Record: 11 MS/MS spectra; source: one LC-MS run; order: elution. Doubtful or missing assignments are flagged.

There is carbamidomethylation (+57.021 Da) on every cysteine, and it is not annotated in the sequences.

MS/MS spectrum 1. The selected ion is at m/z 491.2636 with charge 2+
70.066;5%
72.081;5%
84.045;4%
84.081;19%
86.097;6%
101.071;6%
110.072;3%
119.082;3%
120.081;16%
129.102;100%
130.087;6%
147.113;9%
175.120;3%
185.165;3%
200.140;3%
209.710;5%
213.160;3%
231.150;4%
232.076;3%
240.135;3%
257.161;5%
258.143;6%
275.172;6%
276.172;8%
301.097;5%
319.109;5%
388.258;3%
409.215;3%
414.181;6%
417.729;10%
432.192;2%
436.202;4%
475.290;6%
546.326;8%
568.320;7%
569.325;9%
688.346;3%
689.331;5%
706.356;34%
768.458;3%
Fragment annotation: {"147.11": "y1+ +K", "275.17": "y2+ +Q", "388.26": "y3+ +L", "475.29": "y4+ +S", "546.33": "y5+ +A", "706.36": "y6+ +C", "417.73": "y7++ +K", "276.17": "b2+ +FK", "436.20": "b3+ +C", "129.10": "y1-H2O+", "130.09": "y1-NH3+", "257.16": "y2-H2O+", "258.14": "y2-NH3+", "688.35": "y6-H2O+", "409.22": "y7-NH3++", "301.10": "CAS-H2O internal", "319.11": "CAS internal", "432.19": "CASL internal", "84.05": "immonium Q-NH3", "84.08": "immonium K-NH3", "86.10": "immonium L/I", "101.07": "immonium Q", "120.08": "immonium F"}
Proposed peptides:
- FKCASLQK, high
PTMs: only the fixed ones
Theoretical neutral mass: 980.5113 Da
Matched intensity: 79%
Backbone bonds with an ion: 7 of 7
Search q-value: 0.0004
Precursor neutral mass: 980.513 Da

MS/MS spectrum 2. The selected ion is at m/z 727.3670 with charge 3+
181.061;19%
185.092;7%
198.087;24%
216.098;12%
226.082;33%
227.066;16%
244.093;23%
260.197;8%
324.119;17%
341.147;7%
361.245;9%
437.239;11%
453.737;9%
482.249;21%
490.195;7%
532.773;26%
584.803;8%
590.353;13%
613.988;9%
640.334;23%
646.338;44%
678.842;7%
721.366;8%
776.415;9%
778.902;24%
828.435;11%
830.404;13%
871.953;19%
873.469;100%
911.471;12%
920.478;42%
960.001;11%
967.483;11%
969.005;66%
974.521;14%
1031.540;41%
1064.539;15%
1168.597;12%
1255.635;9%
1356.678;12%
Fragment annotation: {"260.20": "y2+ +LK", "361.25": "y3+ +T", "590.35": "y5+ +TQ", "776.42": "y7+ +GE", "873.47": "y8+ +P", "437.24": "y8++", "974.52": "y9+ +T", "1031.54": "y10+ +G", "1168.60": "y11+ +H", "584.80": "y11++", "1255.64": "y12+ +S", "1356.68": "y13+ +T", "678.84": "y13++", "778.90": "y15++ +SI", "828.44": "y16++ +V", "871.95": "y17++ +S", "920.48": "y18++ +P", "613.99": "y18+++", "969.01": "y19++ +P", "646.34": "y19+++", "244.09": "b2+ +QD", "341.15": "b3+ +P", "911.47": "y18-H2O++", "960.00": "y19-H2O++", "226.08": "b2-H2O+", "227.07": "b2-NH3+", "324.12": "b3-NH3+", "216.10": "a2+", "721.37": "parent-H2O+++", "185.09": "PS internal"}
Proposed peptides:
- QDPPSVSITSHGTPGETQTLK, high
PTMs: none
Theoretical neutral mass: 2179.0757 Da
Matched intensity: 79%
Backbone bonds with an ion: 15 of 20
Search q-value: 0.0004
Precursor neutral mass: 2179.079 Da

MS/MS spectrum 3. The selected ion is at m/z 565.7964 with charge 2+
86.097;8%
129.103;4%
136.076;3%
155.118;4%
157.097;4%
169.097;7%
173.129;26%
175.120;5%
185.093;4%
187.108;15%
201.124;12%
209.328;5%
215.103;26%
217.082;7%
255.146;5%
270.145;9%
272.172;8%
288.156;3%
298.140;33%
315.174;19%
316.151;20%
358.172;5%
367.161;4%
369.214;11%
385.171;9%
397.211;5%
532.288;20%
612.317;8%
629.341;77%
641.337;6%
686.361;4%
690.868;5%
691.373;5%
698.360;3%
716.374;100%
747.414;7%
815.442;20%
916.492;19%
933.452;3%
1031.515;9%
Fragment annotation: {"175.12": "y1+ +R", "272.17": "y2+ +P", "532.29": "y4+ +PY", "629.34": "y5+ +P", "315.17": "y5++", "716.37": "y6+ +S", "815.44": "y7+ +V", "916.49": "y8+ +T", "1031.52": "y9+ +D", "215.10": "b2+ +VD", "316.15": "b3+ +T", "255.15": "y2-NH3+", "612.32": "y5-NH3+", "698.36": "y6-H2O+", "298.14": "b3-H2O+", "397.21": "b4-H2O+", "187.11": "a2+", "288.16": "a3+", "157.10": "SP-CO internal", "173.13": "TV-CO internal", "185.09": "SP internal", "201.12": "TV internal", "217.08": "DT internal", "136.08": "immonium Y"}
Proposed peptides:
- VDTVSPPYPR, high
PTMs: none
Theoretical neutral mass: 1129.5768 Da
Matched intensity: 83%
Backbone bonds with an ion: 8 of 9
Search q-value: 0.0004
Precursor neutral mass: 1129.578 Da

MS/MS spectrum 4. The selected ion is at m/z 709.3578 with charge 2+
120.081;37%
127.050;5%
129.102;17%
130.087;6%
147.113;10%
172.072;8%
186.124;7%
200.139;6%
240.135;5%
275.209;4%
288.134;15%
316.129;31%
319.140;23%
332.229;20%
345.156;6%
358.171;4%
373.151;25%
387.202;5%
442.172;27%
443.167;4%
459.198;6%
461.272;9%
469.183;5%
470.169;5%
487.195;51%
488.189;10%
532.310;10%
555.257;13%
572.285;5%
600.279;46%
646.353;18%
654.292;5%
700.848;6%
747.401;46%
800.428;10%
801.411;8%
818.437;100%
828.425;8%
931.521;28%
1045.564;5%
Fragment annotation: {"147.11": "y1+ +K", "275.21": "y2+ +K", "332.23": "y3+ +G", "461.27": "y4+ +E", "532.31": "y5+ +A", "646.35": "y6+ +N", "747.40": "y7+ +T", "818.44": "y8+ +A", "931.52": "y9+ +I", "1045.56": "y10+ +N", "316.13": "b3+ +[Gln->pyro-Glu]-QGF", "373.15": "b4+ +G", "487.20": "b5+ +N", "600.28": "b6+ +I", "129.10": "y1-H2O+", "130.09": "y1-NH3+", "800.43": "y8-H2O+", "801.41": "y8-NH3+", "469.18": "b5-H2O+", "470.17": "b5-NH3+", "654.29": "b7-NH3+", "288.13": "a3+", "345.16": "a4+", "459.20": "a5+", "572.29": "a6+", "700.85": "parent-NH3++", "172.07": "GN internal", "186.12": "GK internal", "319.14": "FGN internal", "358.17": "ATNA internal", "120.08": "immonium F"}
Proposed peptides:
- [Gln->pyro-Glu]-QGFGNIATNAEGKK, high
PTMs: cyclisation to pyroglutamate on the N-terminus
Theoretical neutral mass: 1416.6997 Da
Matched intensity: 87%
Backbone bonds with an ion: 11 of 13
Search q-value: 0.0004
Precursor neutral mass: 1416.701 Da

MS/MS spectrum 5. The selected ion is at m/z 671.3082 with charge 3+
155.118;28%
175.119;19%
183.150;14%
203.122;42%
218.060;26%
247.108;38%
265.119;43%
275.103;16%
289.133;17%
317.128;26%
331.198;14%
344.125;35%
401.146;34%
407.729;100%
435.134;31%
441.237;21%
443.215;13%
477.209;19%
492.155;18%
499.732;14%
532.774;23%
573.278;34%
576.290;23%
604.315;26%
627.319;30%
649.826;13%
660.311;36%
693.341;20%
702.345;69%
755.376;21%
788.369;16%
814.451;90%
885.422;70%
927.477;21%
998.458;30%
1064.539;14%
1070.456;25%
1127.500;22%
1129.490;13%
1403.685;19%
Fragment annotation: {"477.21": "y4+", "1403.69": "y13+", "702.35": "y13++", "693.34": "y13-H2O++", "275.10": "b2-H2O+", "435.13": "b3-H2O+", "492.16": "b4-H2O+", "265.12": "a2+"}
Proposed peptides:
- EYCGVPSSGDKELLHSFS, low
Precursor neutral mass: 2010.903 Da

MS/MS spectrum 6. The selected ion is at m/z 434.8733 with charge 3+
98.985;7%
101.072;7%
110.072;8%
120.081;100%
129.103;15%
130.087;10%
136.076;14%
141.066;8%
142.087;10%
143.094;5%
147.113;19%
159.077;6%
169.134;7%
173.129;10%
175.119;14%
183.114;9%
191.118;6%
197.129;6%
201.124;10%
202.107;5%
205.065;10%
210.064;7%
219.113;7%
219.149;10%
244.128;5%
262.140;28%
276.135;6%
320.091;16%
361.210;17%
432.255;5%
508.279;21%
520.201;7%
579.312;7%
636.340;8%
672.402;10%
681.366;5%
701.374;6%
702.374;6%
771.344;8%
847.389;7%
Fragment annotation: {"147.11": "y1+ +K", "262.14": "y2+ +D", "361.21": "y3+ +V", "508.28": "y4+ +F", "579.31": "y5+ +A", "636.34": "y6+ +G", "201.12": "b2+ +TV", "520.20": "b5+ +M[Oxidation]GD", "129.10": "y1-H2O+", "130.09": "y1-NH3+", "244.13": "y2-H2O+", "183.11": "b2-H2O+", "173.13": "a2+", "191.12": "AF-CO internal", "205.07": "M[Oxidation]G internal", "219.11": "AF internal", "276.14": "FGA internal", "320.09": "M[Oxidation]GD internal", "120.08": "immonium F"}
Proposed peptides:
- TVM[Oxidation]GDFGAFVDK, high
PTMs: oxidation on M3
Theoretical neutral mass: 1301.5962 Da
Matched intensity: 66%
Backbone bonds with an ion: 8 of 11
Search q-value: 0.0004
Precursor neutral mass: 1301.598 Da

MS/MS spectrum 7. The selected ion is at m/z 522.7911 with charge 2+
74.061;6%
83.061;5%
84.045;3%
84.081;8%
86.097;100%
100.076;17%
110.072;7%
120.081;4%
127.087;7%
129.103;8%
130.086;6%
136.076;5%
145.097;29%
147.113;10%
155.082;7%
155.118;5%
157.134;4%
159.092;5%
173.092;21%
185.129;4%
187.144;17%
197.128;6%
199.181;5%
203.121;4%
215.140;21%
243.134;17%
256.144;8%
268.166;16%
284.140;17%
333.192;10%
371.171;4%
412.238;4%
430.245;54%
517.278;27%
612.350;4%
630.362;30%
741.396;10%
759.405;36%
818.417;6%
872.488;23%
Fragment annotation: {"147.11": "y1+ +K", "333.19": "y2+ +W", "430.25": "y3+ +P", "517.28": "y4+ +S", "630.36": "y5+ +L", "759.41": "y6+ +E", "872.49": "y7+ +L", "173.09": "b2+ +AT", "129.10": "y1-H2O+", "130.09": "y1-NH3+", "412.24": "y3-H2O+", "612.35": "y5-H2O+", "741.40": "y6-H2O+", "155.08": "b2-H2O+", "268.17": "b3-H2O+", "145.10": "a2+", "187.14": "TL-CO internal", "197.13": "TL-H2O internal", "215.14": "TL internal", "243.13": "LE internal", "256.14": "PW-CO internal", "284.14": "PW internal", "371.17": "SPW internal", "74.06": "immonium T", "84.05": "immonium E-H2O", "84.08": "immonium K-NH3", "86.10": "immonium L/I", "159.09": "immonium W"}
Proposed peptides:
- ATLELSPWK, high
PTMs: none
Theoretical neutral mass: 1043.5651 Da
Matched intensity: 87%
Backbone bonds with an ion: 7 of 8
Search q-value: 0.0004
Precursor neutral mass: 1043.568 Da

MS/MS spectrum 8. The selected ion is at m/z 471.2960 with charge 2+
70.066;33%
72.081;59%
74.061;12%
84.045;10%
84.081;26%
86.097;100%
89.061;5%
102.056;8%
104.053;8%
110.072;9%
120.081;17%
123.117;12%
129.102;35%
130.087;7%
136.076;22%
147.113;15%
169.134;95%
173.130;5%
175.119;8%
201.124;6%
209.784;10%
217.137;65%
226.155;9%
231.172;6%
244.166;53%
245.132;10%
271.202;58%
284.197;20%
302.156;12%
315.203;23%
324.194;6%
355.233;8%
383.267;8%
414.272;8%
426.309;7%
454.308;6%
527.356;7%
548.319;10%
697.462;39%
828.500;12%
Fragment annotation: {"147.11": "y1+ +K", "244.17": "y2+ +P", "315.20": "y3+ +A", "414.27": "y4+ +V", "527.36": "y5+ +L", "697.46": "y7+ +GL", "828.50": "y8+ +M", "245.13": "b2+ +LM", "302.16": "b3+ +G", "129.10": "y1-H2O+", "130.09": "y1-NH3+", "226.16": "y2-H2O+", "217.14": "a2+", "284.20": "GLL internal", "383.27": "GLLV internal", "70.07": "immonium P", "72.08": "immonium V", "84.08": "immonium K-NH3", "86.10": "immonium L/I", "104.05": "immonium M"}
Proposed peptides:
- LMGLLVAPK, high
PTMs: none
Theoretical neutral mass: 940.5780 Da
Matched intensity: 63%
Backbone bonds with an ion: 8 of 8
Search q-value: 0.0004
Precursor neutral mass: 940.577 Da

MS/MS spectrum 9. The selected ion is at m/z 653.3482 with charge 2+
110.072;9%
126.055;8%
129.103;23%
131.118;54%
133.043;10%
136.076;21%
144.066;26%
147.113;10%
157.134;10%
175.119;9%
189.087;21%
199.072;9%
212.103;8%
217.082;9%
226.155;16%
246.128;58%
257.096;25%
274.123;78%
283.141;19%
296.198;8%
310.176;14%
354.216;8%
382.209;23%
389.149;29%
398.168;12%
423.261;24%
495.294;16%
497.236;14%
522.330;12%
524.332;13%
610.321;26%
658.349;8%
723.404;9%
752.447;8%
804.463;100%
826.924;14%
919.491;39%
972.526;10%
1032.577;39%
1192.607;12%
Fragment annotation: {"147.11": "y1+ +K", "310.18": "y2+ +Y", "423.26": "y3+ +L", "522.33": "y4+ +V", "804.46": "y7+ +PNA", "919.49": "y8+ +D", "1032.58": "y9+ +L", "1192.61": "y10+ +C", "274.12": "b2+ +IC", "129.10": "y1-H2O+", "246.13": "a2+", "212.10": "PN internal", "283.14": "PNA internal", "382.21": "PNAV internal", "389.15": "CLD internal", "398.17": "DPNA internal", "495.29": "PNAVL internal", "133.04": "immonium C(cam)", "136.08": "immonium Y"}
Proposed peptides:
- ICLDPNAVLYK, high
PTMs: only the fixed ones
Theoretical neutral mass: 1304.6799 Da
Matched intensity: 64%
Backbone bonds with an ion: 8 of 10
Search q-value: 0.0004
Precursor neutral mass: 1304.682 Da

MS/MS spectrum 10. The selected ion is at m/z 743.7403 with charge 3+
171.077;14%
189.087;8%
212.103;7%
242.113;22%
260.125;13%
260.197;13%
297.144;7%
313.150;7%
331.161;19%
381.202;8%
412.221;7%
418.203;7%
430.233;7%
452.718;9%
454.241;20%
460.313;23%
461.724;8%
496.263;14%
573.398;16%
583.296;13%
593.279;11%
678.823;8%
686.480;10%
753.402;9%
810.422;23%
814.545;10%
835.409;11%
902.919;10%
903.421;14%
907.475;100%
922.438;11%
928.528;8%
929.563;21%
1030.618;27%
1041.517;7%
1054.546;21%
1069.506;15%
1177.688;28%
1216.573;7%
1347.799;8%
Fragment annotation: {"260.20": "y2+ +LK", "460.31": "y4+ +SI", "573.40": "y5+ +L", "686.48": "y6+ +L", "814.55": "y7+ +Q", "929.56": "y8+ +D", "1030.62": "y9+ +T", "1177.69": "y10+ +F", "1347.80": "y12+ +GI", "189.09": "b2+ +ST", "260.13": "b3+ +A", "331.16": "b4+ +A", "430.23": "b5+ +V", "171.08": "b2-H2O+", "242.11": "b3-H2O+", "313.15": "b4-H2O+", "412.22": "b5-H2O+"}
Proposed peptides:
- STAAVSTYTGIFTDQLLSILK, high
PTMs: none
Theoretical neutral mass: 2228.1940 Da
Matched intensity: 42%
Backbone bonds with an ion: 13 of 20
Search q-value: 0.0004
Precursor neutral mass: 2228.199 Da

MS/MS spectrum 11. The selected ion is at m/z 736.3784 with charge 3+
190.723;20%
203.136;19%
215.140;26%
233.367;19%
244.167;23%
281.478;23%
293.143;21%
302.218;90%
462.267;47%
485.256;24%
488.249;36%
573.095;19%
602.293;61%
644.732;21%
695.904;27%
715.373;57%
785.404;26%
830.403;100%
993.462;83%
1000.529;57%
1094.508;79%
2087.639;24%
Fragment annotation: {"488.25": "y4+", "602.29": "y5+ +N", "715.37": "y6+ +L", "830.40": "y7+ +D", "993.46": "y8+ +Y", "1094.51": "y9+ +T", "1000.53": "b10+", "215.14": "LT internal"}
Proposed peptides:
- SKPTVSASIELTYDLNSPER, fairly high
PTMs: none
Theoretical neutral mass: 2206.1117 Da
Matched intensity: 55%
Backbone bonds with an ion: 7 of 19
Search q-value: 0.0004
Precursor neutral mass: 2206.113 Da

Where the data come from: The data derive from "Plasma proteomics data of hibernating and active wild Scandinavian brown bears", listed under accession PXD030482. Organism: Ursus arctos arctos. EDTA plasma denatured with deoxycholate, reduced, alkylated, 50K MWCO filtration, permeate trypsin digested, StageTip desalted; nanoLC (C18, 60 min gradient) Q Exactive HF, data-dependent top-20 HCD, positive mode. Sample conditions: material: blood plasma (EDTA); extract: 50K MWCO filter permeate. Digest: trypsin. Fragment spectra were generated by HCD and measured on Q Exactive HF.